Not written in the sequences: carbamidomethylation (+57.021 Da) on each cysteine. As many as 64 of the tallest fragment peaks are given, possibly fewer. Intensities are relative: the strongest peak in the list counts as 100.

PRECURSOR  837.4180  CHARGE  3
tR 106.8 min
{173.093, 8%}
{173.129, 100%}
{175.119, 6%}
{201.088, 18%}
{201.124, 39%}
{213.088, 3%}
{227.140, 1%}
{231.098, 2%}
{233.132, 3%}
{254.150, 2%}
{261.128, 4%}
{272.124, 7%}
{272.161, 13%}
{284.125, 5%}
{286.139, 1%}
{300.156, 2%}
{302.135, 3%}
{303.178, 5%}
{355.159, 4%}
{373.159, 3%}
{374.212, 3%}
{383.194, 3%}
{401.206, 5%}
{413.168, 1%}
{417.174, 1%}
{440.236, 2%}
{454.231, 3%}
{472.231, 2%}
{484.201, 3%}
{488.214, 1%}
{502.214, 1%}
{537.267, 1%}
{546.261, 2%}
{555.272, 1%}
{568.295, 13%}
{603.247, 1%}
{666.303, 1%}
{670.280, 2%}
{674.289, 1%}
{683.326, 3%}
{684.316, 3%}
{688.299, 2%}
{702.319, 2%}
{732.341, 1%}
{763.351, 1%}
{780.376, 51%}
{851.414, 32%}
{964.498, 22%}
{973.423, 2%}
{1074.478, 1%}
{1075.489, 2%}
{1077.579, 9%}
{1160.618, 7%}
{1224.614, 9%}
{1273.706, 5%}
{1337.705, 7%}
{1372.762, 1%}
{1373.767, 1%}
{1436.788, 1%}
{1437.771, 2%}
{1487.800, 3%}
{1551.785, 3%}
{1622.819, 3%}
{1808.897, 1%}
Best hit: TVAEATEWADVIM(ox)ILAPDQHQR
Est. probability: 99%
Could also be: nothing close
Elemental formula: C109H172N30O36S | Monoisotopic mass: 2509.2271 Da | Matched intensity: 92% | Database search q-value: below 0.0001
Peak annotations: internal AT (173.09) | a2 (173.13) | y1 (175.12) | internal AE (201.09) | b2 (201.12) | internal PD (213.09) | internal TE (231.10) | internal IM(ox)-CO (233.13) | b3-H2O (254.15) | internal IM(ox) (261.13) | internal AEA (272.12) | b3 (272.16) | internal APD (284.13) | internal ADV (286.14) | internal VAE (300.16) | internal EAT (302.14) | y2 (303.18) | internal IM(ox)I (374.21) | b4-H2O (383.19) | b4 (401.21) | y3 (440.24) | b5-H2O (454.23) | internal ATEW (488.21) | b6-H2O (555.27) | y4 (568.30) | y5-NH3 (666.30) | y5 (683.33) | b7-H2O (684.32) | y6-NH3 (763.35) | y6 (780.38) | y7 (851.41) | y8 (964.50) | b10 (1074.48) | y9 (1077.58) | y10-CH4SO (1160.62) | y10 (1224.61) | y11-CH4SO (1273.71) | y11 (1337.71) | y12-CH4SO (1372.76) | y12-CH4SO iso1 (1373.77) | y12 (1436.79) | y13-CH4SO (1487.80) | y13 (1551.79) | y14 (1622.82) | y15 (1808.90)

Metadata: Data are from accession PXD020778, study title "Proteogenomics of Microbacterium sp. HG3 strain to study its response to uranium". Sample organism: Microbacterium sp. Sample conditions: strain: HG3. Proteins were subjected to digestion with trypsin. The spectra were recorded on Q Exactive HF.